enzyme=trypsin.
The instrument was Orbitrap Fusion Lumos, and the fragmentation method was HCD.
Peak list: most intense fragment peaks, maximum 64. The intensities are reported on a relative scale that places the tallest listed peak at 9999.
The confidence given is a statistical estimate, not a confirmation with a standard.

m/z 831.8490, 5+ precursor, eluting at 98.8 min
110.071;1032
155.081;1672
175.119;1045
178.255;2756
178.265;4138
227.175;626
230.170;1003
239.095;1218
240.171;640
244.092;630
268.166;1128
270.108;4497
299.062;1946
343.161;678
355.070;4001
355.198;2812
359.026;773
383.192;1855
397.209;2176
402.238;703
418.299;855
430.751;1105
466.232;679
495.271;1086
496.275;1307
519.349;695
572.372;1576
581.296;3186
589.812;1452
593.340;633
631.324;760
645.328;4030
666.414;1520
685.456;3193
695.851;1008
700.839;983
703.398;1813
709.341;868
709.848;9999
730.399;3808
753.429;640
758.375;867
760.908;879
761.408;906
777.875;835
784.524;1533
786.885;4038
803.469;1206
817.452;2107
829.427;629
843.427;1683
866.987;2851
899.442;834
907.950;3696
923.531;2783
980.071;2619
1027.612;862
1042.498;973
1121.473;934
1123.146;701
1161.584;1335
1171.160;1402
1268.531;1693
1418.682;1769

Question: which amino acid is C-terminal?
R, arginine.

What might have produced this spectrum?
[TMTpro]-ITFHGEGDQEPGLEPGDIIIVLDQK[TMTpro]DHAVFTR
Estimated probability: 99%

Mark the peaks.
175.12: y1 +R, 593.34: y5, 730.40: y6 +H, 703.40: y9^2+ +QK[TMTpro]D, 760.91: y10^2+ +D, 817.45: y11^2+ +L, 866.99: y12^2+ +V, 923.53: y13^2+ +I, 980.07: y14^2+ +I, 1171.16: y18^2+, 418.30: b1 +[TMTpro]-I, 519.35: b2 +T, 666.41: b3 +F, 803.47: b4 +H, 402.24: b4^2+, 430.75: b5^2+ +G, 495.27: b6^2+ +E, 1161.58: b8 +GD, 581.30: b8^2+, 645.33: b9^2+ +Q, 1418.68: b10 +E, 709.85: b10^2+, 758.38: b11^2+ +P, 786.89: b12^2+ +G, 843.43: b13^2+ +L, 907.95: b14^2+ +E, 1042.50: b17^2+ +PGD, 1027.61: y15-H2O^2+, 700.84: b10-H2O^2+, 777.88: b12-H2O^2+, 899.44: b14-NH3^2+, 155.08: internal-PG, 227.18: internal-II, 244.09: internal-DQ, 268.17: internal-PGL, 270.11: internal-PGD, 383.19: internal-PGDI, 397.21: internal-EPGL, 496.28: internal-PGDII, 110.07: Imm-H, 761.41: y10^2+ isotope
Looks chimeric with: [TMTpro]-GPLLVQDVVFTDEMAHFDR (3+), giving 572.37: b3, 685.46: b4, 784.52: b5, 1121.47: y9, 1268.53: y10